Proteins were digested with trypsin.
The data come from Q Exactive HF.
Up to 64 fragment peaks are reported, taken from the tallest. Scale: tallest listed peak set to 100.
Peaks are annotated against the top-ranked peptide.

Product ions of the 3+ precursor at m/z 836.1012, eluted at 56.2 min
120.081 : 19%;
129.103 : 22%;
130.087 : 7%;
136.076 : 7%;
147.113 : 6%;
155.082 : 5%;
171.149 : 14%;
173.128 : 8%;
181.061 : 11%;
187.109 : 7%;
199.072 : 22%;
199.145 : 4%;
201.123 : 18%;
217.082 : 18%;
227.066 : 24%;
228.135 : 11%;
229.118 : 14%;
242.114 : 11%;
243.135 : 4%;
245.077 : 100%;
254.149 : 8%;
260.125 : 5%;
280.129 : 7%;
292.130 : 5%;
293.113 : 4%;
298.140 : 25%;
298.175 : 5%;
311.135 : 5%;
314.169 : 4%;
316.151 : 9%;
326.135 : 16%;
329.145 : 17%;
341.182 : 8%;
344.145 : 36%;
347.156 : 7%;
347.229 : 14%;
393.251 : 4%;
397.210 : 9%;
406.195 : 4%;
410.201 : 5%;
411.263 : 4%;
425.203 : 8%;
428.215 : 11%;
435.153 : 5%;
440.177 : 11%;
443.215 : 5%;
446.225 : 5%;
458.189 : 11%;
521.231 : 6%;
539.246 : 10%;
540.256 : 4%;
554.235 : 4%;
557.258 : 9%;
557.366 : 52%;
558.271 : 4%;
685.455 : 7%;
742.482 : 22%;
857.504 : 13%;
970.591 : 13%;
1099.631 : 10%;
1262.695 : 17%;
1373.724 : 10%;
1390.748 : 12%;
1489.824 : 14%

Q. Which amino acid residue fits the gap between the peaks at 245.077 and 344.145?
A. A difference of 99.068 is observed; it matches valine (V), residue mass 99.068.

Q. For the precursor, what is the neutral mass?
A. Take the m/z, subtract 1.00728, multiply what remains by 3, and you get 2505.282 Da.

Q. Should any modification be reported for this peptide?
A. No, none.

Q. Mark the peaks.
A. 147.113 -> y1 +K, 347.229 -> y3 +SL, 557.366 -> y5 +PI, 685.455 -> y6 +K, 742.482 -> y7 +G, 857.504 -> y8 +D, 970.591 -> y9 +L, 1099.631 -> y10 +E, 1262.695 -> y11 +Y, 1390.748 -> y12 +Q, 1489.824 -> y13 +V, 245.077 -> b2 +ED, 344.145 -> b3 +V, 443.215 -> b4 +V, 129.103 -> y1-18, 130.087 -> y1-17, 1373.724 -> y12-17, 227.066 -> b2-18, 326.135 -> b3-18, 425.203 -> b4-18, 217.082 -> a2, 316.151 -> a3, 171.149 -> internal VV-28, 173.128 -> internal TV-28, 199.145 -> internal VV, 201.123 -> internal TV, 228.135 -> internal VQ, 229.118 -> internal VE, 242.114 -> internal SAT-18, 243.135 -> internal EL, 260.125 -> internal SAT, 292.130 -> internal QY, 293.113 -> internal YE, 298.175 -> internal PIS, 314.169 -> internal DVV, 347.156 -> internal SSAT, 406.195 -> internal YEL, 411.263 -> internal PISL, 136.076 -> imm(Y)

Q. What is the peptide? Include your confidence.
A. EDVVESSATVVQYELDGKPISLK, probability 99%

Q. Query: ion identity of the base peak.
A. The signal at m/z 245.077 corresponds to b2, namely the first 2 residues (ED), charge 1+.

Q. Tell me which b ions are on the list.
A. b2, b3 and b4.

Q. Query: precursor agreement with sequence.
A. The computed m/z is 836.1023; the error is therefore -1.3 ppm.